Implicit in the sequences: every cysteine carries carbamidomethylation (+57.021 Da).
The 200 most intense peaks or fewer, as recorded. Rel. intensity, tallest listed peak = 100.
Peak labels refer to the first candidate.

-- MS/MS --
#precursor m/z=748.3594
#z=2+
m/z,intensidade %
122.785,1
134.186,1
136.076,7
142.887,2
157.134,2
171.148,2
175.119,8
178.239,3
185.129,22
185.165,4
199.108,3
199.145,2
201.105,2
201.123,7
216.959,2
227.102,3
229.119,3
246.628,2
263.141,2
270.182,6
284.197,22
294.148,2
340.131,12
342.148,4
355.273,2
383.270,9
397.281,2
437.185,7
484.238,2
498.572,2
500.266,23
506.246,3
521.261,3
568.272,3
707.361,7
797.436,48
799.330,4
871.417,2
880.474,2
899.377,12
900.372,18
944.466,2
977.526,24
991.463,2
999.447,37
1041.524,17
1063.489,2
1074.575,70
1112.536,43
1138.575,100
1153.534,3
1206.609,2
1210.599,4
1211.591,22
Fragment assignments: 1138.575 y10; 1074.575 y10-CH4SO; 797.436 y7; 977.526 y9-CH4SO; 500.266 y4; 1041.524 y9; 340.131 b3-H2O; 175.119 y1; 437.185 b4-H2O; 342.148 int(PPM[Oxidation]); 199.108 a2; 521.261 y9(2+); 227.102 b2; 880.474 y8-CH4SO; 944.466 y8
Assignment: EPMPPM[Oxidation]PSLPPMR, 99%
PTMs: oxidation on M6; Molecular formula: C65H106N16O18S3; Calculated mass: 1494.7033 Da; Precursor error: +0.6 ppm; Share of listed intensity explained: 54%; Bond coverage: 7 of 12; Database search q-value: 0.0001

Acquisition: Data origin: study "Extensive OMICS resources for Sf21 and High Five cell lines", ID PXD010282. The study covers Spodoptera frugiperda and Trichoplusia ni. Sample conditions: strain: High Five; material: cells; extract: tryptic peptides, high pH reversed-phase prefractionated; method: MaxQuant Andromeda peak list, HCD FTMS. Enzymatic digestion was performed using trypsin. Where isotope peaks gave a fragment's charge, it was converted to its singly charged m/z.